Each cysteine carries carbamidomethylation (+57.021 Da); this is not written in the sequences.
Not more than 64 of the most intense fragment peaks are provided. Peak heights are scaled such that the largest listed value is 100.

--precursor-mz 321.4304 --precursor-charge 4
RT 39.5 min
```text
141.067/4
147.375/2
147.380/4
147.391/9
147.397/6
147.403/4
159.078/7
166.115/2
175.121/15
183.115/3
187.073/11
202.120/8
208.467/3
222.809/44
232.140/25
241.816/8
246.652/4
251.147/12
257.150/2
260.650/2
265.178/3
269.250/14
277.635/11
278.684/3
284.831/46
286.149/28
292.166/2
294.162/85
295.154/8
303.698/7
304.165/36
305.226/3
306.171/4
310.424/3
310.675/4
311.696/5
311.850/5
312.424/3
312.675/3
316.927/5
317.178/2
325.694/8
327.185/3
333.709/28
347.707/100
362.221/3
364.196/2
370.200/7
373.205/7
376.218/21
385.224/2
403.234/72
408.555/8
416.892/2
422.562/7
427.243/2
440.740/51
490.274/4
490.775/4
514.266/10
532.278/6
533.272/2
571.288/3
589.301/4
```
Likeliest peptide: REK[+42.0470]THGEVER [0.85] or something unlisted [0.15]
Calculated monoisotopic mass: 1281.6789 Da | Error: +10.5 ppm | Explained intensity: 62% | Protein match: Transitional endoplasmic reticulum ATPase (VCP, P55072) | Location: 313-322 | Species: Homo sapiens | Neutral mass: 1281.692 Da
Labelled peaks:
| m/z | ion |
|---|---|
| 159.078 | int. GE-CO |
| 175.121 | y1+ |
| 187.073 | int. GE |
| 202.120 | y3++ |
| 232.140 | b5+++ |
| 251.147 | b6+++ |
| 294.162 | b7+++ |
| 295.154 | y5++ |
| 304.165 | y2+ |
| 316.927 | precursor-H2O++++ |
| 317.178 | precursor-H2O++++ M+1 |
| 327.185 | b8+++ |
| 347.707 | b5++ |
| 370.200 | b9+++ |
| 376.218 | b6++ |
| 385.224 | y3-H2O+ |
| 403.234 | y3+ |
| 440.740 | b7++ |
| 490.274 | b8++ |
| 490.775 | b8++ M+1 |
| 514.266 | y4-H2O+ |
| 532.278 | y4+ |
| 571.288 | y5-H2O+ |
| 589.301 | y5+ |

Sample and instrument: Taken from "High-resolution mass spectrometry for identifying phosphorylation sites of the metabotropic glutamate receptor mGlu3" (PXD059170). The sample was obtained from Homo sapiens. The study determined cryo-EM structures of the metabotropic glutamate receptor mGlu3 bound to beta-arrestin 1 and used mass spectrometry to confirm the receptor phosphorylation sites introduced by GRK2. A single purified mGlu3-beta-arrestin1-scFv30 complex from co-transfected HEK293F cells was digested, phosphopeptide-enriched and analysed. Conditions of this sample: strain: HEK293F; material: purified mGlu3-beta-arrestin1-scFv30 protein complex; genotype: co-expression of FLAG-mGlu3, beta-arrestin1-scFv30 and GRK2; medium: SMM293-TII expression medium; time: 48 h post-transfection; extract: Fe-NTA phosphopeptide enrichment of tryptic digest. The proteins had been digested by trypsin. Spectra were acquired by CID fragmentation; the instrument was Orbitrap Fusion.